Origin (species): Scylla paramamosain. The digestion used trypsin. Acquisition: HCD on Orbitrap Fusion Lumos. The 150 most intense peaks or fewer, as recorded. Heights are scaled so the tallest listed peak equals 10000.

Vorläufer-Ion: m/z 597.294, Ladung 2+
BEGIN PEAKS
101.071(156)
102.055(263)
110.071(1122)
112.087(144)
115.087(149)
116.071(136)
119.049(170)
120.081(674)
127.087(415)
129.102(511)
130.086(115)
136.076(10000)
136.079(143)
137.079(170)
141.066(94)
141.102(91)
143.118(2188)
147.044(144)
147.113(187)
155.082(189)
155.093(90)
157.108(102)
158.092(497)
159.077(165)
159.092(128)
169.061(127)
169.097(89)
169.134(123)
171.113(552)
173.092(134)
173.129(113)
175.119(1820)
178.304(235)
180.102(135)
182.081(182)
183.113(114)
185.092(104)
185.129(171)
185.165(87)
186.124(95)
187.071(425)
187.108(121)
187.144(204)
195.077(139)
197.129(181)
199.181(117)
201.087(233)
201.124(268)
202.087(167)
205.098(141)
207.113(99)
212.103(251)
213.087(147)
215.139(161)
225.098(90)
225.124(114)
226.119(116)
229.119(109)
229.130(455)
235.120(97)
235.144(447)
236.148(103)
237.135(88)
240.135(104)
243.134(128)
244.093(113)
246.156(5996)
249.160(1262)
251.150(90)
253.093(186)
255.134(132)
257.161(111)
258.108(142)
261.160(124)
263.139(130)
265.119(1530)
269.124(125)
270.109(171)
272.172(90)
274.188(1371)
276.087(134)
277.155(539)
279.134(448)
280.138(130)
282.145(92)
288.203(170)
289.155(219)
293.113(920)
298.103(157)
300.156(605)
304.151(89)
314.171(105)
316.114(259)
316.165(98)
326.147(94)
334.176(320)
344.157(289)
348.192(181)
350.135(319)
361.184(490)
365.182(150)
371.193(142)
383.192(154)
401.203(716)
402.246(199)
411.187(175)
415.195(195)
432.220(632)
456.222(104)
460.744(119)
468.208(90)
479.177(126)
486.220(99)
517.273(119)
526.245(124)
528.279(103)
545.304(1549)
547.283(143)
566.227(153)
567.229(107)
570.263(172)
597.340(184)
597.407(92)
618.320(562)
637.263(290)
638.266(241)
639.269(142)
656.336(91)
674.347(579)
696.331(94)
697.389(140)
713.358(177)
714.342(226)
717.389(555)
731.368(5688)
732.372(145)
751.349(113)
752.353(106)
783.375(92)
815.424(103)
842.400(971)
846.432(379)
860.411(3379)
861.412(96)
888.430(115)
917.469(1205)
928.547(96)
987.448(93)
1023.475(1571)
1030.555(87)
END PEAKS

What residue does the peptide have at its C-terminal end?
It is arginine (R).

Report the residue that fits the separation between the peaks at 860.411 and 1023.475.
Observed 163.064, residue mass 163.063, matched to tyrosine (Y).

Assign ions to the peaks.
| m/z | ion |
|---|---|
| 175.119 | y1 +R |
| 246.156 | y2 +A |
| 361.184 | y3 +D |
| 432.220 | y4 +A |
| 545.304 | y5 +L |
| 674.347 | y6 +E |
| 731.368 | y7 +G |
| 860.411 | y8 +E |
| 1023.475 | y9 +Y |
| 171.113 | b2 +GL |
| 334.176 | b3 +Y |
| 157.108 | y1-H2O |
| 158.092 | y1-NH3 |
| 229.130 | y2-NH3 |
| 344.157 | y3-NH3 |
| 415.195 | y4-NH3 |
| 528.279 | y5-NH3 |
| 656.336 | y6-H2O |
| 713.358 | y7-H2O |
| 714.342 | y7-NH3 |
| 842.400 | y8-H2O |
| 316.165 | b3-H2O |
| 143.118 | a2 |
| 159.077 | int EG-CO |
| 169.061 | int EG-H2O |
| 185.129 | int LA |
| 187.071 | int EG |
| 215.139 | int EL-CO |
| 225.124 | int EL-H2O |
| 243.134 | int EL |
| 249.160 | int LY-CO |
| 258.108 | int ADA |
| 265.119 | int YE-CO |
| 277.155 | int LY |
| 282.145 | int GEL-H2O |
| 293.113 | int YE |
| 298.103 | int EGE-H2O |
| 300.156 | int GEL |
| 314.171 | int ELA |
| 316.114 | int EGE |
| 350.135 | int YEG |
| 371.193 | int GELA |
| 479.177 | int YEGE |
| 102.055 | Imm-E |
| 112.087 | Imm-R-NH3 |
| 136.076 | Imm-Y |
| 137.079 | Imm-Y+i |
| 732.372 | y7+i |
| 861.412 | y8+i |

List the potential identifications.
GLYEGELADAR
Conf.: firm
Could also be: none

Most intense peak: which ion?
m/z 136.076 is Imm-Y: the immonium ion of tyrosine.

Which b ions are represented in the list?
b2 and b3.

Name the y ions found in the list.
y1, y2, y3, y4, y5, y6, y7, y8 and y9.

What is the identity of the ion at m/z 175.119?
The peak at m/z 175.119 is y1: the last residue (R), charge 1+.